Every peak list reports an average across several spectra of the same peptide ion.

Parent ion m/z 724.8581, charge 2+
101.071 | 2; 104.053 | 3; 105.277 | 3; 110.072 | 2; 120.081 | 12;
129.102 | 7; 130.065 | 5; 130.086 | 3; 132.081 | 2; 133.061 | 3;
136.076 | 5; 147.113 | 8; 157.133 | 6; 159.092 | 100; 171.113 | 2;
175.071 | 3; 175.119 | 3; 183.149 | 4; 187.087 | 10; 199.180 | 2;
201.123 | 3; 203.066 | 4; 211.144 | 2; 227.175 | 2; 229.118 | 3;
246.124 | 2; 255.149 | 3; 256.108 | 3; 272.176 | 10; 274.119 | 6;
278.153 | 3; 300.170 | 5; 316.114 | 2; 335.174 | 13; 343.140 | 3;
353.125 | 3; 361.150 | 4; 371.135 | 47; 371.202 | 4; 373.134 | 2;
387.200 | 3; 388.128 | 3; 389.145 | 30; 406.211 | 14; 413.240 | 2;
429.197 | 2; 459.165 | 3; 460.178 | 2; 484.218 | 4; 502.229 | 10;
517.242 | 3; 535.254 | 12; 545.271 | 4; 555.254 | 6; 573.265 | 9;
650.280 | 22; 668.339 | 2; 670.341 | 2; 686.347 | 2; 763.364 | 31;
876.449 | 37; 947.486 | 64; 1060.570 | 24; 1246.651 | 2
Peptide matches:
#1 DSWLALLDEAGMK	firm, 99%
Mods: none; Molecular formula: C64H101N15O21S; Matched intensity: 87%; Source protein: Ribosomal RNA small subunit methyltransferase B (rsmB, P36929); Position in protein: 186-198; Stretches of unproven order: D1-S2
Explained peaks: 147.113 -> y1; 278.153 -> y2; 335.174 -> y3; 406.211 -> y4; 535.254 -> y5; 650.280 -> y6; 763.364 -> y7; 876.449 -> y8; 947.486 -> y9; 1060.570 -> y10; 1246.651 -> y11; 203.066 -> b2; 389.145 -> b3; 502.229 -> b4; 573.265 -> b5; 686.347 -> b6; 129.102 -> y1-H2O; 130.086 -> y1-NH3; 517.242 -> y5-H2O; 371.135 -> b3-H2O; 484.218 -> b4-H2O; 555.254 -> b5-H2O; 668.339 -> b6-H2O; 175.071 -> a2; 361.150 -> a3; 545.271 -> a5; 199.180 -> LL-CO internal; 201.123 -> LD-CO internal; 227.175 -> LL internal; 229.118 -> LD internal; 246.124 -> SW-CO internal; 256.108 -> SW-H2O internal; 272.176 -> WL-CO internal; 274.119 -> SW internal; 300.170 -> WL internal; 316.114 -> DEA internal; 371.202 -> WLA internal; 373.134 -> DEAG internal; 387.200 -> SWL internal; 413.240 -> ALLD internal; 429.197 -> LDEA internal; 104.053 -> Imm-M; 159.092 -> Imm-W

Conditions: In terms of species, the sample is from Escherichia coli. Acquired with HCD fragmentation.